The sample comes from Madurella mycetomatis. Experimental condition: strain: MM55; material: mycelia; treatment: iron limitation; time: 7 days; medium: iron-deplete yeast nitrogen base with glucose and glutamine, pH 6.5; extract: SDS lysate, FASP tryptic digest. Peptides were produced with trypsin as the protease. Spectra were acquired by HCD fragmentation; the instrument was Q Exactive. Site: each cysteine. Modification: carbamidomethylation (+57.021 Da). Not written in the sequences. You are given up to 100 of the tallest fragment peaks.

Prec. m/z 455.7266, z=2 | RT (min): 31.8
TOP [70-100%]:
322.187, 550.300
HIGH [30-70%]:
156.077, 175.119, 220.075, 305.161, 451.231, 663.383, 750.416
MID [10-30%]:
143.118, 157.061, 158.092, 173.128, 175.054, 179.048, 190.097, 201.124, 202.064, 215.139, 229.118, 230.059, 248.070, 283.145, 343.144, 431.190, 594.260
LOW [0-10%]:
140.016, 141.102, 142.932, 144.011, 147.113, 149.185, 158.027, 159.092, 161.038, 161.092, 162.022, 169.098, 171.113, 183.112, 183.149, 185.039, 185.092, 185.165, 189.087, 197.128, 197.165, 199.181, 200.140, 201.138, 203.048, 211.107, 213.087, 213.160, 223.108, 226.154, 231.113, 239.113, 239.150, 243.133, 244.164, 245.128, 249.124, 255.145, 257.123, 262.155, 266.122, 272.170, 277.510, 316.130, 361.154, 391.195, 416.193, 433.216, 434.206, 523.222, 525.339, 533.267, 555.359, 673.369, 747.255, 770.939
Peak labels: 175.119 -> y1 +R, 322.187 -> y2 +F, 451.231 -> y3 +E, 550.300 -> y4 +V, 663.383 -> y5 +I, 750.416 -> y6 +S, 248.070 -> b2 +CS, 361.154 -> b3 +I, 158.092 -> y1-NH3, 305.161 -> y2-NH3, 433.216 -> y3-H2O, 434.206 -> y3-NH3, 533.267 -> y4-NH3, 230.059 -> b2-H2O, 343.144 -> b3-H2O, 220.075 -> a2, 173.128 -> internal SI-CO, 183.112 -> internal SI-H2O, 185.165 -> internal IV-CO, 201.124 -> internal SI, 211.107 -> internal VE-H2O, 213.160 -> internal IV, 229.118 -> internal VE
Best candidate: CSIVEFR
Confidence in the match: 0.99
Chemical formula: C39H63N11O12S | Precursor mass error: +0.9 ppm | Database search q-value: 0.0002 | Organism: Madurella mycetomatis | Precursor neutral mass: 909.439 Da | Peptide ends: one end was not made by the enzyme